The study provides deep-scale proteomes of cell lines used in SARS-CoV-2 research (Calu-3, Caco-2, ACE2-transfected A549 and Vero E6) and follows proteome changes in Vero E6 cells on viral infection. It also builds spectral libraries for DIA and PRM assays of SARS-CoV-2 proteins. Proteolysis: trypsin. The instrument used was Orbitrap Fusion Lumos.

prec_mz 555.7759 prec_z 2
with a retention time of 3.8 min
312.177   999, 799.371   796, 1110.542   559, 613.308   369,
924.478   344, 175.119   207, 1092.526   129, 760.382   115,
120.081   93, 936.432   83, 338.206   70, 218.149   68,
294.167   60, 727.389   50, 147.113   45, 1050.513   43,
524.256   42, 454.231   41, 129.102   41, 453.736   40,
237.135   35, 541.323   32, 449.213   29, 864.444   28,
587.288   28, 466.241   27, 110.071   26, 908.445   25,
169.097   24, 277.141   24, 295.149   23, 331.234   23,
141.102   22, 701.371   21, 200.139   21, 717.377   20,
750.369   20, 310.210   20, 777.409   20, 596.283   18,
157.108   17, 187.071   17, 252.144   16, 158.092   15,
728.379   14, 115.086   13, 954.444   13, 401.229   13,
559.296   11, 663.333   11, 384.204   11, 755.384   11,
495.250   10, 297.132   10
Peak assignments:
mz,ion
110.071,immonium H
120.081,immonium F
157.108,y1-H2O
158.092,y1-NH3
175.119,y1
187.071,b2
294.167,y2-H2O
295.149,y2-NH3
312.177,y2
401.229,int FPR
453.736,y7-H2O^2
454.231,y7-NH3^2
466.241,int PRPD
524.256,y4
559.296,a5
587.288,b5
663.333,y5-NH3
760.382,y6-NH3
777.409,y6
799.371,b7
924.478,y7
936.432,b8
1110.542,precursor
Proposed sequence: ADFPRPDHR
Match probability: 99%
PTMs: none | Elemental formula: C48H71N17O14 | Calculated monoisotopic mass: 1109.5366 Da | Error: +0.5 ppm | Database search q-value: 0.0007 | Precursor neutral mass: 1109.537 Da | Order not shown by the fragments: A1-D2, P4-R5, P6-D7